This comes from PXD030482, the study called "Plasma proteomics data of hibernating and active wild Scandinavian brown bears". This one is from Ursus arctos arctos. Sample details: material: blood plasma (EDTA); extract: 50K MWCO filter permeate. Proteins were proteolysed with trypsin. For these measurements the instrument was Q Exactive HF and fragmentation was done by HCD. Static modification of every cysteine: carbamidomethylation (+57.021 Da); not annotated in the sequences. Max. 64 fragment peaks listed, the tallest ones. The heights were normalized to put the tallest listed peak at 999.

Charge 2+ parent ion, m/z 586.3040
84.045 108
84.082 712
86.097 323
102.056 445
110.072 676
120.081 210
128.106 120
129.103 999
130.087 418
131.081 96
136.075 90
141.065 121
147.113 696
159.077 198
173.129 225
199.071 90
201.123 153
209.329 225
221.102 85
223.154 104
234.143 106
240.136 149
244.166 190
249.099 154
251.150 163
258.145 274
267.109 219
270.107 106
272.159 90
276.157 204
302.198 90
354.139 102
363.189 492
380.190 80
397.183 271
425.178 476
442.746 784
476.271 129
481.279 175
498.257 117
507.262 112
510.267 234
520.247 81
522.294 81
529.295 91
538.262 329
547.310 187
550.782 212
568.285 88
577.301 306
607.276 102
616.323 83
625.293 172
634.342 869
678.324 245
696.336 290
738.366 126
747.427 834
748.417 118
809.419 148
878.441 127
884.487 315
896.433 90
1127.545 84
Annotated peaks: 84.045 is immonium E-H2O | 84.082 is immonium K-NH3 | 86.097 is immonium L/I | 102.056 is immonium E | 110.072 is immonium H | 129.103 is y1-H2O | 130.087 is y1-NH3 | 131.081 is a2 | 141.065 is b2-H2O | 147.113 is y1 | 159.077 is b2 | 173.129 is int. LS-CO | 201.123 is int. LS | 223.154 is int. HL-CO | 249.099 is int. EH-H2O | 251.150 is int. HL | 258.145 is y2-H2O | 267.109 is int. EH | 270.107 is b3-H2O | 272.159 is int. LSA | 276.157 is y2 | 354.139 is int. SEH | 363.189 is y3 | 380.190 is int. EHL | 397.183 is a4 | 425.178 is b4 | 442.746 is y8(2+) | 476.271 is y4 | 498.257 is y9-H2O(2+) | 507.262 is y9(2+) | 510.267 is a5 | 520.247 is b5-H2O | 529.295 is y5-H2O | 538.262 is b5 | 547.310 is y5 | 550.782 is y10(2+) | 577.301 is prec-H2O(2+) | 616.323 is y6-H2O | 625.293 is b6 | 634.342 is y6 | 678.324 is b7-H2O | 696.336 is b7 | 747.427 is y7 | 809.419 is b8 | 878.441 is b9-H2O | 884.487 is y8
Candidates, best first:
* ASEHLSALSEK [99%]
Modified residues: none
Monoisotopic mass: 1170.5881 Da
Error: +4.6 ppm
Intensity explained: 86%
Backbone bonds with an ion: 10 of 10
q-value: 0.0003
Source protein: Apolipoprotein A-I (APOA1, A0A452S0P0)
Residues: 219-229
Neutral mass: 1170.593 Da